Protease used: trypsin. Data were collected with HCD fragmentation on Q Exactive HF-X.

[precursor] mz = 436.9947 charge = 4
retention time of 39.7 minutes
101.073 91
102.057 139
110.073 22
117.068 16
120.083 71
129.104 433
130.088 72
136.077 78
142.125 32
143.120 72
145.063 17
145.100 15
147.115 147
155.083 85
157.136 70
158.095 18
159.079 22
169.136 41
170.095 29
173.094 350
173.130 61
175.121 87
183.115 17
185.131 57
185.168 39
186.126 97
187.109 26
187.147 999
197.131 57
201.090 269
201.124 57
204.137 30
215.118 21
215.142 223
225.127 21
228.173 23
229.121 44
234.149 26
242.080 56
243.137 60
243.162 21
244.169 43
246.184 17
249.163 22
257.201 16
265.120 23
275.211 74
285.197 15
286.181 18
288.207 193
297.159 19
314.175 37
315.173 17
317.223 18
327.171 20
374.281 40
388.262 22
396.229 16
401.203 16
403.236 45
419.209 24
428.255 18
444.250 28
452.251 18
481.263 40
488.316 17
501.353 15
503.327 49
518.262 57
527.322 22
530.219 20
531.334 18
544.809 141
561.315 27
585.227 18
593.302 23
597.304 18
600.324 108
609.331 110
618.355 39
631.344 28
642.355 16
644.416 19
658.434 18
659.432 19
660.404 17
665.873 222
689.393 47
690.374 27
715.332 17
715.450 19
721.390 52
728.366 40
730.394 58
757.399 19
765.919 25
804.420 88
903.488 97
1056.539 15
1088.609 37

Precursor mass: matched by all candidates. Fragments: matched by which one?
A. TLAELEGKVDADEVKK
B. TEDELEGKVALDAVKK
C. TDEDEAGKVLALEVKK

TLAELEGKVDADEVKK, listed as A. A count of matched b and y ions gives 18 for A, 4 for B and 4 for C.

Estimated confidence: 0.99
Fragment assignments: 147.115 [y1] | 275.211 [y2] | 374.281 [y3] | 503.327 [y4] | 618.355 [y5] | 689.393 [y6] | 804.420 [y7] | 903.488 [y8] | 452.251 [y8^2] | 1088.609 [y10] | 544.809 [y10^2] | 609.331 [y11^2] | 665.873 [y12^2] | 444.250 [y12^3] | 730.394 [y13^2] | 765.919 [y14^2] | 215.142 [b2] | 286.181 [b3] | 129.104 [y1-H2O] | 130.088 [y1-NH3] | 257.201 [y2-H2O] | 243.162 [y4-H2O^2] | 600.324 [y11-H2O^2] | 721.390 [y13-H2O^2] | 757.399 [y14-NH3^2] | 197.131 [b2-H2O] | 187.147 [a2] | 157.136 [internal LA-CO] | 173.094 [internal AE-CO] | 185.131 [internal LA] | 186.126 [internal GK] | 201.090 [internal AE] | 225.127 [internal EL-H2O] | 228.173 [internal KV] | 229.121 [internal EV] | 243.137 [internal EL] | 285.197 [internal GKV] | 297.159 [internal EGK-H2O] | 314.175 [internal LAE] | 315.173 [internal EGK] | 428.255 [internal LEGK] | 102.057 [imm E]